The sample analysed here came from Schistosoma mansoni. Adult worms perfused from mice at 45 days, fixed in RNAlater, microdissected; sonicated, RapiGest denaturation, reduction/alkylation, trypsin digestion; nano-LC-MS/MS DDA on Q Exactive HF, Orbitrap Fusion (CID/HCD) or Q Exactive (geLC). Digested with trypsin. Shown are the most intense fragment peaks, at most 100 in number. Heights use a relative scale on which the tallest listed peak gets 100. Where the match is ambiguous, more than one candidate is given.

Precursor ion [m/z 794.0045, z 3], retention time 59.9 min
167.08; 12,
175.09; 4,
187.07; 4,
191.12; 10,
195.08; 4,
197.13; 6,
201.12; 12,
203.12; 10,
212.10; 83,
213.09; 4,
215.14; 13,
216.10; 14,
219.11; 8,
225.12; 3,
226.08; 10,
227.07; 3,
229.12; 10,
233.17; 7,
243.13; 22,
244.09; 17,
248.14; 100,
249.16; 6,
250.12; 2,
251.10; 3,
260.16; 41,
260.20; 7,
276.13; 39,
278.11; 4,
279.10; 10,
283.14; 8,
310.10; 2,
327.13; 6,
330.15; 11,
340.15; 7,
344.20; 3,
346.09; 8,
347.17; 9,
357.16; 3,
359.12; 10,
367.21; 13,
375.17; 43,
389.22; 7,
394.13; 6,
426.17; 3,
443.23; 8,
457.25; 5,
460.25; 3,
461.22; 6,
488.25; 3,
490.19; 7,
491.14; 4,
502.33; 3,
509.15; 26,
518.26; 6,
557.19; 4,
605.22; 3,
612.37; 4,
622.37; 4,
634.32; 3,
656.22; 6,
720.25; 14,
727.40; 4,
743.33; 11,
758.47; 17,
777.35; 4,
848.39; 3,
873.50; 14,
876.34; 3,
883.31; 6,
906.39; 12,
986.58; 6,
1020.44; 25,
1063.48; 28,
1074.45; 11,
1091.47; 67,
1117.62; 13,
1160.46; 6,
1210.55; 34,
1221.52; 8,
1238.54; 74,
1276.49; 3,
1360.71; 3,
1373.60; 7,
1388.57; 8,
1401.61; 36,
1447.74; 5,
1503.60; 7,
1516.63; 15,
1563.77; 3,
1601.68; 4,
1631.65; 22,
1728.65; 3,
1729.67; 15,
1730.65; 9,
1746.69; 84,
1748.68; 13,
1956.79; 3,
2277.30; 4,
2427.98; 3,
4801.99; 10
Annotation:
y2+ +IQ: 260.16
y5+ +PNY: 634.32
b2+ +NE: 244.09
b3+ +D: 359.12
b6+ +LDR: 743.33
b7+ +Y: 906.39
b8+ +N: 1020.44
b9+ +A: 1091.47
b10+ +F: 1238.54
b11+ +Y: 1401.61
b12+ +D: 1516.63
b13+ +D: 1631.65
b14+ +D: 1746.69
y2-NH3+: 243.13
b2-H2O+: 226.08
b2-NH3+: 227.07
b9-NH3+: 1074.45
b10-NH3+: 1221.52
b14-NH3+: 1729.67
a2+: 216.10
a9+: 1063.48
a10+: 1210.55
a11+: 1373.60
internal-DPN: 327.13
internal-DDD: 346.09
internal-PNY: 375.17
internal-YDD: 394.13
internal-FYD: 426.17
internal-PNYI: 488.25
internal-DPNY: 490.19
internal-YDDD: 509.15
Best match: NEDLDRYNAFYDDDPNYIQ - confident, 99%
Calculated mass: 2378.9927 Da; Error: -0.5 ppm; Cleavages seen: 12 of 18; Observed mass: 2378.992 Da; Cleavage: one end was not made by the enzyme